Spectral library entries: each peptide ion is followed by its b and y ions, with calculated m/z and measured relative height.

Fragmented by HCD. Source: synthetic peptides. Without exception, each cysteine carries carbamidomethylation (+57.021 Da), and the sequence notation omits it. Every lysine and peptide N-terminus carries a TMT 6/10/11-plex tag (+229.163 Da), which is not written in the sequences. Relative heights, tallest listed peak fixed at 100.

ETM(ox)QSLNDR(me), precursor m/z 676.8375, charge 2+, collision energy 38
(189.135,100) <y1>
(304.162,4) <y2>
(359.213,36) <b1>
(418.204,3) <y3>
(460.260,15) <b2>
(531.289,6) <y4>
(607.296,6) <b3>
(618.321,8) <y5>
(735.354,4) <b4>
(746.379,7) <y6>
(822.386,5) <b5>
(935.471,3) <b6>
(994.462,2) <y8>
(1049.513,2) <b7>
(1164.540,4) <b8>

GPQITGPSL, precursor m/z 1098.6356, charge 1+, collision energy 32
(287.192,23) <b1>
(316.187,6) <y3>
(373.208,4) <y4>
(384.244,6) <b2>
(474.256,5) <y5>
(512.303,91) <b3>
(587.340,2) <y6>
(625.387,100) <b4>
(726.435,73) <b5>
(783.456,52) <b6>
(812.451,11) <y8>
(880.509,3) <b7>
(967.541,12) <b8>

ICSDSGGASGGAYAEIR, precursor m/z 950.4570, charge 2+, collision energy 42
(175.119,97) <y1>
(288.203,100) <y2>
(343.254,52) <b1>
(488.283,14) <y4>
(503.285,37) <b2>
(590.317,15) <b3>
(705.344,50) <b4>
(722.383,9) <y6>
(792.376,9) <b5>
(836.426,10) <y8>
(849.397,15) <b6>
(906.419,30) <b7>
(977.456,14) <b8>
(1064.488,7) <b9>
(1108.538,10) <y12>
(1178.531,14) <b11>
(1195.570,36) <y13>
(1249.568,9) <b12>

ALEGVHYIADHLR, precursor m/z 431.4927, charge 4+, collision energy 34
(175.119,31) <y1>
(213.135,39) <y3^2>
(270.648,6) <y4^2>
(288.203,57) <y2>
(301.207,49) <b1>
(306.167,9) <y5^2>
(342.182,60) <y8^3>
(362.709,8) <y6^2>
(375.205,3) <y9^3>
(394.212,7) <y10^3>
(414.291,52) <b2>
(418.745,68) <b6^2>
(425.262,62) <y3>
(444.240,12) <y7^2>
(500.277,28) <b7^2>
(512.770,28) <y8^2>
(540.289,27) <y4>
(543.334,39) <b3>
(556.819,9) <b8^2>
(590.815,4) <y10^2>
(592.337,5) <b9^2>
(600.355,100) <b4>
(611.326,58) <y5>
(649.851,13) <b10^2>
(655.336,3) <y11^2>
(699.424,59) <b5>
(711.878,2) <y12^2>
(724.410,34) <y6>
(836.483,4) <b6>
(887.473,23) <y7>
(1024.532,2) <y8>

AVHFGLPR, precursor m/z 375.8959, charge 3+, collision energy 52
(175.119,20) <y1>
(272.172,10) <y2>
(301.207,100) <b1>
(400.276,16) <b2>
(442.277,4) <y4>

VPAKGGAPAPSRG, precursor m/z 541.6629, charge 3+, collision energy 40
(232.140,1) <y2>
(292.661,1) <y6^2>
(329.239,45) <b1>
(416.225,6) <y4>
(427.797,3) <b4^2>
(456.308,1) <b5^2>
(484.818,7) <b6^2>
(487.262,2) <y5>
(497.328,1) <b3>
(520.337,23) <b7^2>
(563.830,5) <y10^2>
(568.863,4) <b8^2>
(584.315,13) <y6>
(599.349,6) <y11^2>
(604.382,18) <b9^2>
(647.875,100) <y12^2>
(655.352,1) <y7>
(696.424,2) <b11^2>
(712.374,3) <y8>
(769.395,8) <y9>
(1294.743,2) <y12>

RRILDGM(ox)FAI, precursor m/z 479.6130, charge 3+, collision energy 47
(132.102,32) <y1>
(203.139,8) <y2>
(271.690,11) <b2^2>
(328.232,4) <b3^2>
(384.774,19) <b4^2>
(386.271,6) <b1>
(442.287,100) <b5^2>
(470.798,100) <b6^2>
(542.372,1) <b2>
(544.316,5) <b7^2>
(940.589,2) <b6>

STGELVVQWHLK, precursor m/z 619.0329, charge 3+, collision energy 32
(313.713,55) <y3^2>
(317.202,2) <b1>
(376.276,64) <y1>
(406.753,26) <y4^2>
(418.250,1) <b2>
(470.782,12) <y5^2>
(475.271,2) <b3>
(489.360,100) <y2>
(520.316,17) <y6^2>
(569.850,2) <y7^2>
(604.314,28) <b4>
(626.419,86) <y3>
(683.869,19) <b10^2>
(717.398,58) <b5>
(719.424,2) <y10^2>
(740.411,8) <b11^2>
(769.948,1) <y11^2>
(812.498,36) <y4>
(816.466,65) <b6>
(915.535,34) <b7>
(940.557,14) <y5>
(1039.625,7) <y6>
(1043.593,41) <b8>
(1229.673,13) <b9>

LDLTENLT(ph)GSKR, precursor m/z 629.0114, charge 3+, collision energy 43
(175.119,45) <y1>
(266.692,4) <y2^2>
(310.208,4) <y3^2>
(338.719,40) <y4^2>
(343.254,51) <b1>
(458.281,100) <b2>
(571.365,47) <b3>
(672.413,25) <b4>
(676.430,10) <y4>
(714.376,4) <y10^2>
(801.456,30) <b5>
(915.498,22) <b6>

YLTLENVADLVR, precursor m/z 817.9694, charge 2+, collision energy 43
(175.119,88) <y1>
(274.187,11) <y2>
(387.271,100) <y3>
(393.234,74) <b1>
(502.298,9) <y4>
(506.318,37) <b2>
(573.336,7) <y5>
(607.365,51) <b3>
(672.404,7) <y6>
(720.449,29) <b4>
(786.447,18) <y7>
(849.492,40) <b5>
(915.489,8) <y8>
(963.535,40) <b6>
(1028.573,8) <y9>
(1062.603,6) <b7>
(1129.621,13) <y10>
(1133.640,2) <b8>
(1242.705,11) <y11>
(1248.667,10) <b9>

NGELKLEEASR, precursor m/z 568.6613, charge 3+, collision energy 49
(175.119,100) <y1>
(262.151,15) <y2>
(333.188,54) <y3>
(344.213,30) <b1>
(401.235,19) <b2>
(462.231,32) <y4>
(500.813,49) <b5^2>
(530.277,59) <b3>
(557.355,11) <b6^2>
(587.853,3) <y8^2>
(591.273,10) <y5>
(621.877,13) <b7^2>
(643.361,22) <b4>
(680.885,1) <y10^2>
(686.398,6) <b8^2>
(704.357,11) <y6>
(721.916,1) <b9^2>

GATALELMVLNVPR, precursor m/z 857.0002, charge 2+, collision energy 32
(272.172,50) <y2>
(358.229,50) <b2>
(459.276,50) <b3>
(530.314,50) <b4>
(643.398,50) <b5>
(772.440,100) <b6>
(828.476,50) <y7>
(885.524,100) <b7>
(941.560,100) <y8>
(1016.565,50) <b8>
(1070.603,50) <y9>
(1115.633,50) <b9>
(1183.687,50) <y10>